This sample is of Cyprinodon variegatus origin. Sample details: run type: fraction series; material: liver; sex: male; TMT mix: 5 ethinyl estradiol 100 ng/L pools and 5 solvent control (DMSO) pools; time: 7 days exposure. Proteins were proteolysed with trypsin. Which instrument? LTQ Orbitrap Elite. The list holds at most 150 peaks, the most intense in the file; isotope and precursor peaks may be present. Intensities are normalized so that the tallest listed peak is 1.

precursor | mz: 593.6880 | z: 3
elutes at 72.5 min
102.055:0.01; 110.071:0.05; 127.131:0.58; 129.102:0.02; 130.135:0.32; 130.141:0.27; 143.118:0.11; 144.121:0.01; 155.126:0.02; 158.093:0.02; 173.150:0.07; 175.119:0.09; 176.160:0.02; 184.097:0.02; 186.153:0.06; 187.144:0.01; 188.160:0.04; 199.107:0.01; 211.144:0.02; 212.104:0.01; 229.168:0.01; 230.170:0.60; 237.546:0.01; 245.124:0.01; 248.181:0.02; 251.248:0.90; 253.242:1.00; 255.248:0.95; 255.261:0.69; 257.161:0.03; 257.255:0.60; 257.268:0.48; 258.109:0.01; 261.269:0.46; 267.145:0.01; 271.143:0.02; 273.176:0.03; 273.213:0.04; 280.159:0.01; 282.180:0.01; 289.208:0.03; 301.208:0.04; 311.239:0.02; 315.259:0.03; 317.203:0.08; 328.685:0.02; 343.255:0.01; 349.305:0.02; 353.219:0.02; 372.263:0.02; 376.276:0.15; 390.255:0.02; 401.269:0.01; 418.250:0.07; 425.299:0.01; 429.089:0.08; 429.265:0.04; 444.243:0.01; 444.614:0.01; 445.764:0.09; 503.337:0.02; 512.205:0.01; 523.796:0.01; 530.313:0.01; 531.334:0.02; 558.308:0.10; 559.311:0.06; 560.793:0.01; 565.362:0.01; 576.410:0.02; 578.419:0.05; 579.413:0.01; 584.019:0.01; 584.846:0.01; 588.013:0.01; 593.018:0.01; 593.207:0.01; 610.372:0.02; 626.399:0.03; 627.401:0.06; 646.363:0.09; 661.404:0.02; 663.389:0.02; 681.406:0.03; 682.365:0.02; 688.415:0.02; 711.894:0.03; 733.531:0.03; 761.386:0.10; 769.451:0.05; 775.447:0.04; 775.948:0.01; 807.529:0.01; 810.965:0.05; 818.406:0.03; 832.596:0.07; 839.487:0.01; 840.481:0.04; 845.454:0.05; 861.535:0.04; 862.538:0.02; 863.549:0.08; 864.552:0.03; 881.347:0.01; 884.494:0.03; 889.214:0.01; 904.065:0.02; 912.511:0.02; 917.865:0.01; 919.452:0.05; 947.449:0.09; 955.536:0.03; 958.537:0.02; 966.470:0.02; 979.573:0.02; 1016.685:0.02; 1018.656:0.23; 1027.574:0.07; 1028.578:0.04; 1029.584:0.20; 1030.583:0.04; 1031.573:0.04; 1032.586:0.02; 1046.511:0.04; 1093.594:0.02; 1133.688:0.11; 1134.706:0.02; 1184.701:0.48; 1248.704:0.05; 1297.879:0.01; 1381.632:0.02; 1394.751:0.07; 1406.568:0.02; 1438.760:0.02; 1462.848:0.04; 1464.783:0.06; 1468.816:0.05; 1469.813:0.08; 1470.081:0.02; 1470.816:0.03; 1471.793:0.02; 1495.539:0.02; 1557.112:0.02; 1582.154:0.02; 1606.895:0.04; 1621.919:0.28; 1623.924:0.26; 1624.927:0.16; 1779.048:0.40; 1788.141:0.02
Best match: (tmt)-STLDDGEVK(tmt)K(tmt)
Match probability: 0.90
PTMs: a TMT 6/10/11-plex tag on the N-terminus, a TMT 6/10/11-plex tag on K9 and a TMT 6/10/11-plex tag on K10
Chemical formula: C69[13C]12H138N15[15N]3O25
Calculated mass: 1778.0394 Da
Mass error: +1.5 ppm
Intensity explained: 27%
Cleavages seen: 9 of 9
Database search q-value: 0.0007
Protein: VAMP (vesicle-associated membrane protein)-associated protein B and C (A0A3Q2ECC4)
Residues: 157-166
Organism: Cyprinodon variegatus
Peptide ends: one end was not made by the enzyme
Marked peaks:
230.17 whole tag
127.13 reporter ion
1779.05 precursor
130.14 reporter ion
130.14 reporter ion
1018.66 y5
376.28 y1
1133.69 y6
761.39 b5
646.36 b4
947.45 b7
317.20 b1
418.25 b2
832.60 y3
1248.70 y7
919.45 a7
1046.51 b8
1462.85 y9
289.21 a1
818.41 b6
733.53 y2
681.41 y8^2
531.33 b3
503.34 a3
390.26 a2
588.01 precursor-NH3^3
102.06 immonium E